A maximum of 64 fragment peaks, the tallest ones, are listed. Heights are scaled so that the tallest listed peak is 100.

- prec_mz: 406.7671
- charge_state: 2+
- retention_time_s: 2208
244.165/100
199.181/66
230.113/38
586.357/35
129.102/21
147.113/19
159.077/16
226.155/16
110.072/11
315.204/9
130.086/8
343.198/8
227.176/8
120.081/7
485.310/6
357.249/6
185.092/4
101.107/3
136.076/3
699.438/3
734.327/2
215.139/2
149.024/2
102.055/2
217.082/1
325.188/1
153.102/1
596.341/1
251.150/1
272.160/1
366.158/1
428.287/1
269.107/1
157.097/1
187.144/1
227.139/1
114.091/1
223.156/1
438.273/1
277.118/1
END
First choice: LITGALPK (confidence 0.99)
Chemical formula: C38H69N9O10
Explained intensity: 87%
Bond coverage: 7 of 7
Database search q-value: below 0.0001
Precursor neutral mass: 811.520 Da
Residues the ladder does not order: none
Interpreted peaks: 147.113 y1 | 244.165 y2 | 357.249 y3 | 428.287 y4 | 485.310 y5 | 586.357 y6 | 699.438 y7 | 227.176 b2 | 129.102 y1-H2O | 130.086 y1-NH3 | 226.155 y2-H2O | 227.139 y2-NH3 | 438.273 b5-H2O | 199.181 a2 | 159.077 internal TG | 187.144 internal IT-CO | 215.139 internal IT | 230.113 internal TGA | 272.160 internal ITG | 343.198 internal ITGA | 101.107 immonium K

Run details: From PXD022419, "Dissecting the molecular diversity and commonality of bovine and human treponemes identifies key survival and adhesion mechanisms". The sample: material: cell pellet. The protein sample was treated with trypsin for digestion. Spectra from Q Exactive.